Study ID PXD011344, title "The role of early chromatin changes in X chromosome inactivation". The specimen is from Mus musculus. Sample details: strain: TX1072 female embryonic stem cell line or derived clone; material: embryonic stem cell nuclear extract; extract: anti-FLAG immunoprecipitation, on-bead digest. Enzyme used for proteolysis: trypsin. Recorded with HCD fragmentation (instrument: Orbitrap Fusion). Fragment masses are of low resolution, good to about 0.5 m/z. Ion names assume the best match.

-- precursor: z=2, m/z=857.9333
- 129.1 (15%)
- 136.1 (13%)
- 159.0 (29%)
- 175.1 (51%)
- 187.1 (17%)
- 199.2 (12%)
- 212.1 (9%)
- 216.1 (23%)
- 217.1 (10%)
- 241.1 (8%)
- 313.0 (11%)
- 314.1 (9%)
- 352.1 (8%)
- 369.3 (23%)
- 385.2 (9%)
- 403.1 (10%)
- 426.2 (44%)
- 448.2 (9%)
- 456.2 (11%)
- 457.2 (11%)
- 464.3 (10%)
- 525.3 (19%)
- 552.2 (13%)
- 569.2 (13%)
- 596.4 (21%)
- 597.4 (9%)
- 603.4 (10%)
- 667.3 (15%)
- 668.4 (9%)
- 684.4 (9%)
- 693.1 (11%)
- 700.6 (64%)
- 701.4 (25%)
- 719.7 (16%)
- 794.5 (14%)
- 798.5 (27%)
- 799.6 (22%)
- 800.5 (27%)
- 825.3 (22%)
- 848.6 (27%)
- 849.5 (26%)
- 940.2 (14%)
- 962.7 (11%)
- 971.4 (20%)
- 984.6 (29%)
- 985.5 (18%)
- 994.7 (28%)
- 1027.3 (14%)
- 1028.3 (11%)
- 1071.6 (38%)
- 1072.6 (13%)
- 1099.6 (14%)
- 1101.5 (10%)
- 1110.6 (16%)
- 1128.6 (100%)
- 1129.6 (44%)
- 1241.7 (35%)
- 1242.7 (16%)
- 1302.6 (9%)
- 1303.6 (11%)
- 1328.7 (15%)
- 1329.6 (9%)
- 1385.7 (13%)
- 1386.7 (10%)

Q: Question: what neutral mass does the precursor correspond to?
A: Evaluating 2 × (m/z − 1.00728) gives 1713.852 Da.

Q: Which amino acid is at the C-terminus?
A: Arginine (R)

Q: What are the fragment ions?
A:
  175.1 y1 +R
  369.3 y3 +PP
  426.2 y4 +G
  525.3 y5 +V
  596.4 y6 +A
  667.3 y7 +A
  798.5 y8 +M
  984.6 y10 +SV
  1071.6 y11 +S
  1128.6 y12 +G
  1241.7 y13 +L
  1328.7 y14 +S
  1385.7 y15 +G
  216.1 b2 +SQ
  1110.6 y12-H2O
  199.2 b2-NH3
  456.2 b5-H2O
  569.2 b6-H2O
  1101.5 b12-H2O
  597.4 y6 iso1
  985.5 y10 iso1
  1072.6 y11 iso1
  1129.6 y12 iso1
  1242.7 y13 iso1
  1386.7 y15 iso1

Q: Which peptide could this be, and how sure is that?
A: SQNGSLGSSVMAAVGPPR, probability 99%

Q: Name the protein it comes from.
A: Signal-induced proliferation-associated 1-like protein 1 (Sipa1l1, Q8C0T5), residues 41 to 58.

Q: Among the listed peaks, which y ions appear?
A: y1, y3, y4, y5, y6, y7, y8, y10, y11, y12, y13, y14 and y15.